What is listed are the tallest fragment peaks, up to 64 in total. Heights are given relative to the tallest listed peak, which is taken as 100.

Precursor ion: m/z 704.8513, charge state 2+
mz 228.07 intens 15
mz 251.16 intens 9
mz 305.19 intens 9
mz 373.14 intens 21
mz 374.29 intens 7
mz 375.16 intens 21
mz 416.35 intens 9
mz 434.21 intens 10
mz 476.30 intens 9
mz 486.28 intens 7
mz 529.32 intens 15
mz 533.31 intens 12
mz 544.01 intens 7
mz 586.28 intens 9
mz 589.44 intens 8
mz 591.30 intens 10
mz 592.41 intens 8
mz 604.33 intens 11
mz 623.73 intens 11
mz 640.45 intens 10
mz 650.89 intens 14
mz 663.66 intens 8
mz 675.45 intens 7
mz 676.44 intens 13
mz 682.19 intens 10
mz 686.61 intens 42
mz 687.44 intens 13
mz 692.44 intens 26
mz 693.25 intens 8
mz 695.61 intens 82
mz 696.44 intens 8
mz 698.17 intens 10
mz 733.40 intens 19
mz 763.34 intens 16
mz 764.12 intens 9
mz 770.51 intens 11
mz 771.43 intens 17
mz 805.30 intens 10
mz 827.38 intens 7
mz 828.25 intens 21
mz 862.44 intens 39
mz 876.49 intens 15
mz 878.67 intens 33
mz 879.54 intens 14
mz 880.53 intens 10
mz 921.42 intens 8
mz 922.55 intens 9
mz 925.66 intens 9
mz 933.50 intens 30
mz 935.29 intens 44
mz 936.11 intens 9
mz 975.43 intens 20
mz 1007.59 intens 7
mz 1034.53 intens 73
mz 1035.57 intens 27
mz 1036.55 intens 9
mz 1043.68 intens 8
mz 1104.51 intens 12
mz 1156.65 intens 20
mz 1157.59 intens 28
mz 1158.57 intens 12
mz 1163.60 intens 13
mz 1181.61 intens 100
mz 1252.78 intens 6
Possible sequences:
1) [Carbamidomethyl]-VAFTAEEAVESAK: 0.85
Mods: carbamidomethylation on the N-terminus
Formula: C61H97N15O23
Theoretical neutral mass: 1407.6882 Da
Intensity explained: 51%
Protein's organism: Bacillus subtilis
Precursor neutral mass: 1407.688 Da
Assigned peaks: b2 = 228.07; y3 = 305.19; b3 = 375.16; y4 = 434.21; b4 = 476.30; b5-H2O = 529.32; y5 = 533.31; y11^2 = 591.30; y6 = 604.33; b6 = 676.44; p-H2O^2 = 695.61; y7 = 733.40; b7 = 805.30; y8 = 862.44; b8 = 876.49; y9 = 933.50; b9 = 975.43; y10 = 1034.53; y10 M+1 = 1035.57; b10 = 1104.51; y11-H2O or a11 = 1163.60; y11 = 1181.61; y12 = 1252.78

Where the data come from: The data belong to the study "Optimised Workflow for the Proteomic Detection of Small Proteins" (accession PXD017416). Sample: Bacillus subtilis subsp. subtilis str. 168. Sample details: strain: 168 trp+; material: cells; extract: trypsin digest; method: LTQ Orbitrap Elite, CID. Proteins were digested with trypsin. The fragmentation method was CID. Expect fragment mass errors of up to 0.5 m/z.